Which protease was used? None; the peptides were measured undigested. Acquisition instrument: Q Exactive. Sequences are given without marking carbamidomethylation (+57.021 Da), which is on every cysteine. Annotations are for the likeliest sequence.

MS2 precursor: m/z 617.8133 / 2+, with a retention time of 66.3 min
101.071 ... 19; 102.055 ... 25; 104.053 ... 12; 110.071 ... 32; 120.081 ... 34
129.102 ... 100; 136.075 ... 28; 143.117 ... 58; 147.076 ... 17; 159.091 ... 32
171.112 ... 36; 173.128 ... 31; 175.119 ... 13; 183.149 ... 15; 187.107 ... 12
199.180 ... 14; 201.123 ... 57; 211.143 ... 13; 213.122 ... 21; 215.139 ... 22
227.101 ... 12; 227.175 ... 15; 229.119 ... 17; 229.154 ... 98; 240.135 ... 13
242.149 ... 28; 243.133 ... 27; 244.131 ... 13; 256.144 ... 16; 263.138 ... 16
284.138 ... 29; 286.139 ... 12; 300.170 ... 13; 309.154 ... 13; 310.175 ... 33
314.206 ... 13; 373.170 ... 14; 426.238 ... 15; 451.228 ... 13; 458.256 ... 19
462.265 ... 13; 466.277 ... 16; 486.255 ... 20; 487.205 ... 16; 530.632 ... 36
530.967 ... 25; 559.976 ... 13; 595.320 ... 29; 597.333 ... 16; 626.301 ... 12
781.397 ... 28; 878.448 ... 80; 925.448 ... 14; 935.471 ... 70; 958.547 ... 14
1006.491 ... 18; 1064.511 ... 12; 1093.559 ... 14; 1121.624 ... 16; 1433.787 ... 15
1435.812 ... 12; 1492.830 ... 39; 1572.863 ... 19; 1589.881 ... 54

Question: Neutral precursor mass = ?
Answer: The calculation (m/z − 1.00728) × 2 returns 1233.612 Da.

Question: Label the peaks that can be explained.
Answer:
- 213.122: y2
- 310.175: y3
- 466.277: y4
- 595.320: y5
- 781.397: y6
- 878.448: y7
- 935.471: y8
- 1064.511: y9
- 171.112: b2
- 925.448: b8
- 143.117: a2
- 102.055: imm. E
- 159.091: imm. W

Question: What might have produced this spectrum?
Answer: {"GLEGPWERPPP": 0.99}

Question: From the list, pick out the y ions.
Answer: y2, y3, y4, y5, y6, y7, y8 and y9.

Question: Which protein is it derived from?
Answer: Protein phosphatase 1 regulatory subunit 1B (Ppp1r1b, Q60829), residues 151 to 161.